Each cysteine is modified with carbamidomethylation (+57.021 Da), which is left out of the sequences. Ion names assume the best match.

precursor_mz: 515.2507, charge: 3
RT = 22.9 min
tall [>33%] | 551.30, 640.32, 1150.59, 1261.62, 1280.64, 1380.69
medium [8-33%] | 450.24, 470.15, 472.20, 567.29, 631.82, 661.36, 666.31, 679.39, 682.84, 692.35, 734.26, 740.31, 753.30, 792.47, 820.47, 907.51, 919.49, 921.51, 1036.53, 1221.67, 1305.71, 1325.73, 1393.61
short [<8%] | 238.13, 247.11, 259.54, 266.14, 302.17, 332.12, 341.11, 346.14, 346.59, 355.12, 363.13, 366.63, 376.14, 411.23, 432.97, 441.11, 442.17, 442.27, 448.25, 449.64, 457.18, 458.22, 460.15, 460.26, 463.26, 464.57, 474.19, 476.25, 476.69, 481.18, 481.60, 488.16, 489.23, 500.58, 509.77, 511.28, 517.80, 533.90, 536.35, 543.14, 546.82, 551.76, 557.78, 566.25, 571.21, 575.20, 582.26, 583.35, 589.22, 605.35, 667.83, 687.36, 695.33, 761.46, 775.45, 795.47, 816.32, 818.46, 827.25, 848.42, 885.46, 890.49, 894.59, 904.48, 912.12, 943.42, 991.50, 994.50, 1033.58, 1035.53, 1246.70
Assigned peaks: 450.24 y4, 551.30 y5, 679.39 y6, 792.47 y7, 907.51 y8, 1036.53 y9, 1150.59 y10, 640.32 y11^2, 1380.69 y12, 775.45 y7-17, 509.77 y9-18^2, 567.29 y10-17^2, 1261.62 y11-18, 631.82 y11-17^2, 247.11 b2-18, 376.14 b3-18, 734.26 b6-18, 448.25 internal KTFA, 472.20 internal NEDI, 488.16 internal ENED
Candidates:
1. YTENEDIKTFAGR [0.99]
PTMs: none | Elemental formula: C67H102N18O24 | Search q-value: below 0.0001 | Residues the ladder does not order: F10-R13

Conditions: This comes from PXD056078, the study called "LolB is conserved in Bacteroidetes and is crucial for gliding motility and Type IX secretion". Biological source: Flavobacterium johnsoniae. The proteins had been digested by trypsin. Instrument | timsTOF Pro.